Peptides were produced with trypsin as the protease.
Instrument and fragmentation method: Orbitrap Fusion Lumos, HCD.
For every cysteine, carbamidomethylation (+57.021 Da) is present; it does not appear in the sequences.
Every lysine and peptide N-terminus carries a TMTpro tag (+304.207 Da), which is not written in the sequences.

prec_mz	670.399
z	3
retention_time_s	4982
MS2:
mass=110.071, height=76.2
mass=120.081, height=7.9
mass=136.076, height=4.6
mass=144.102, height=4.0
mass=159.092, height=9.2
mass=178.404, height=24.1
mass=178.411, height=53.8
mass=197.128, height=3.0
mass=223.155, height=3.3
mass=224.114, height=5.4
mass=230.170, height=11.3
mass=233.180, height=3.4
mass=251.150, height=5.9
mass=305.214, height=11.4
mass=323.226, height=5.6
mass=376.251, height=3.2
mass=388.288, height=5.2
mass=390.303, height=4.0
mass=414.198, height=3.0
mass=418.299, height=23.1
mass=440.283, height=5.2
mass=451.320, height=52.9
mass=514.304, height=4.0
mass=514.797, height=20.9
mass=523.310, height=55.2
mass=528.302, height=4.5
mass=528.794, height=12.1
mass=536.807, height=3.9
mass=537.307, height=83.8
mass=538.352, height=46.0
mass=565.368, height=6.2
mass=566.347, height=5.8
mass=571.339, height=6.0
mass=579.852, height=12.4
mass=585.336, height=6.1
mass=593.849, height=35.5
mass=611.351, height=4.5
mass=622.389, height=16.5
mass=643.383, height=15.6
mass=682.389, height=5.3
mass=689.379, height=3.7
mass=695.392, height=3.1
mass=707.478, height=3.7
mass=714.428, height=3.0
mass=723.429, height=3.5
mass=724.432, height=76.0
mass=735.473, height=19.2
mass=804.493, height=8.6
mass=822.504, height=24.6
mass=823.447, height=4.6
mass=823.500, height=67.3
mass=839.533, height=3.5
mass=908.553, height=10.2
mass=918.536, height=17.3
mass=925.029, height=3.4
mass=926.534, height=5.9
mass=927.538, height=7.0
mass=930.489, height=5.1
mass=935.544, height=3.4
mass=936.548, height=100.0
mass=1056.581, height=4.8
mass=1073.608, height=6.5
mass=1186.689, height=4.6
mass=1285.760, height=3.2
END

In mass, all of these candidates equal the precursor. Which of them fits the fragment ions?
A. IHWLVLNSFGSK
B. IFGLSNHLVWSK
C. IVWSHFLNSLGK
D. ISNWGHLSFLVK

(B)
b and y ion matches: 5 for A, 16 for B, 4 for C and 2 for D.

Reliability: 0.99
Peak annotations: {"110.071": "Imm-H", "120.081": "Imm-F", "159.092": "Imm-W", "223.155": "HL-CO internal", "251.150": "HL internal", "305.214": "cleaved tag", "390.303": "a1", "418.299": "b1", "451.320": "y1", "528.302": "b7-H2O^2", "528.794": "b7-NH3^2", "537.307": "b7^2", "538.352": "y2", "565.368": "b2", "585.336": "b8-NH3^2", "593.849": "b8^2", "622.389": "b3", "643.383": "b9^2", "707.478": "a4", "724.432": "y3", "735.473": "b4", "804.493": "b5-H2O", "822.504": "b5", "823.500": "y4", "908.553": "a6", "918.536": "b6-H2O", "936.548": "b6", "1056.581": "b7-NH3", "1073.608": "b7", "1186.689": "b8", "1285.760": "b9"}